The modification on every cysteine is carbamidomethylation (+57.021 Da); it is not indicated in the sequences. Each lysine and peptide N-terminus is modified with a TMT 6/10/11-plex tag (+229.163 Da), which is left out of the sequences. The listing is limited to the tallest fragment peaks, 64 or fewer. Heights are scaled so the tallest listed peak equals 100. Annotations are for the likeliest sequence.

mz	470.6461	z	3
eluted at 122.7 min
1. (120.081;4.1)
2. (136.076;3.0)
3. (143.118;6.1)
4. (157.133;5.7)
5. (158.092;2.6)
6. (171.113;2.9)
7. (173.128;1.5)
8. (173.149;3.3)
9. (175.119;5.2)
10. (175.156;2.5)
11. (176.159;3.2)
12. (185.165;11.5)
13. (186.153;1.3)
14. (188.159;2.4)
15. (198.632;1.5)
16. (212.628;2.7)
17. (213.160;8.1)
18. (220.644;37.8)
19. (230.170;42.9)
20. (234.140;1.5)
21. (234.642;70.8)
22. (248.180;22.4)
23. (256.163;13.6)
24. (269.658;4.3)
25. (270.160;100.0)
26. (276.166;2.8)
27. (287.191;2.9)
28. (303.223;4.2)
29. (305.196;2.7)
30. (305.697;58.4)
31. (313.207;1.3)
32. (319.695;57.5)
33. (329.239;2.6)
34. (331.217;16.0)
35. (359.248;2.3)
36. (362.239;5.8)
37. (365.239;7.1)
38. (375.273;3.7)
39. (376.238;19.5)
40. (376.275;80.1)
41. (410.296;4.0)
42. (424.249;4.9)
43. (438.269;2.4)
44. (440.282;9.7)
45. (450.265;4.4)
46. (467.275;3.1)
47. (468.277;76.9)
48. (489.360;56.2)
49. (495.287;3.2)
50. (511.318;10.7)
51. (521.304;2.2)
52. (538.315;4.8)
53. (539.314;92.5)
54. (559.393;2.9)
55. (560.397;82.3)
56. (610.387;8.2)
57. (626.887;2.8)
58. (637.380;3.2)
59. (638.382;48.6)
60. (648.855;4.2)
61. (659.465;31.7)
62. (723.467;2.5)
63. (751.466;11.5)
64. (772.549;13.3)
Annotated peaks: 376.275 = y1 +K | 489.360 = y2 +L | 560.397 = y3 +A | 659.465 = y4 +V | 772.549 = y5 +L | 331.217 = b1 +T | 468.277 = b2 +H | 234.642 = b2++ | 539.314 = b3 +A | 270.160 = b3++ | 638.382 = b4 +V | 319.695 = b4++ | 751.466 = b5 +L | 376.238 = b5++ | 359.248 = y1-NH3 | 450.265 = b2-H2O | 521.304 = b3-H2O | 303.223 = a1 | 440.282 = a2 | 511.318 = a3 | 610.387 = a4 | 723.467 = a5 | 143.118 = int. AV-CO | 171.113 = int. AV | 185.165 = int. VL-CO | 213.160 = int. VL | 230.170 = cleaved tag
Match: THAVLVALK
Match confidence: almost certain, 99%
PTMs: only the fixed ones
Molecular formula: C60[13C]8H118N14[15N]2O15
Cleavages seen: 8 of 8
From protein: Proteasome subunit alpha type-1 (PSMA1, P25786)
Protein positions: 42-50
Species: Homo sapiens
Observed mass: 1408.916 Da
Residues the ladder does not order: none

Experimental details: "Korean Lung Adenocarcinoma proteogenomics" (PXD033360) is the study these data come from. The biological material was derived from Homo sapiens. Proteolytic enzyme: trypsin. These are HCD spectra acquired on Q Exactive.